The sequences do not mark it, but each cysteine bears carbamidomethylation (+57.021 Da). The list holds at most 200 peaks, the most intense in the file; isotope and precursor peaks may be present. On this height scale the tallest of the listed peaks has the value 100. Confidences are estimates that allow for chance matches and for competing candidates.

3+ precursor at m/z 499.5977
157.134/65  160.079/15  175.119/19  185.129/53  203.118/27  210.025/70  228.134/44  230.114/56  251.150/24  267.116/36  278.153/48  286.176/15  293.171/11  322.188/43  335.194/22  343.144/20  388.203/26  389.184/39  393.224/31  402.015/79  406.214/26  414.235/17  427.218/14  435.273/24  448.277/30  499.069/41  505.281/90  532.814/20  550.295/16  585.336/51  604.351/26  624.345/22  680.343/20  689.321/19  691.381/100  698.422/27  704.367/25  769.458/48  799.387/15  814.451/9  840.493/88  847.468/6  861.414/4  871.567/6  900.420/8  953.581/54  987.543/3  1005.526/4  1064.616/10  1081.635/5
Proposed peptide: VSTGFGTGVSVVQMK - almost certain, 99%
Modified residues: none | Molecular formula: C65H109N17O21S | Theoretical neutral mass: 1495.7705 Da | Precursor mass error: +0.5 ppm | Bond coverage: 7 of 14 | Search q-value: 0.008
Peak assignments: 278.153 is y2 | 286.176 is internal-VSV | 388.203 is y3-H2O | 389.184 is y3-NH3 | 406.214 is y3 | 414.235 is internal-SVVQ | 505.281 is y4 | 604.351 is y5 | 689.321 is b8-H2O | 691.381 is y6 | 847.468 is y8 | 987.543 is y10-H2O | 1005.526 is y10

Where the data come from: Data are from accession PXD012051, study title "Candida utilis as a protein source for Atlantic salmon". Species: Salmo salar. Experimental condition: material: blood plasma. The digest was prepared with trypsin. Instrument of acquisition: Q Exactive.